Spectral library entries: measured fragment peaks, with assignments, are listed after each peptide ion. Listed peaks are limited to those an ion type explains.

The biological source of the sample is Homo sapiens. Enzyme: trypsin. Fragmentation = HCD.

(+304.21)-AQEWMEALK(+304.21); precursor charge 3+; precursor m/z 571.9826
(159.092 846) imm(W)
(305.214 232) tag ion
(376.253 325) b(1)
(451.321 964) y(1)
(504.311 308) b(2)
(564.406 462) y(2)
(633.353 1000) b(3)
(635.442 232) y(3)
(791.439 130) a(4)
(819.431 561) b(4)
Confidence: 0.90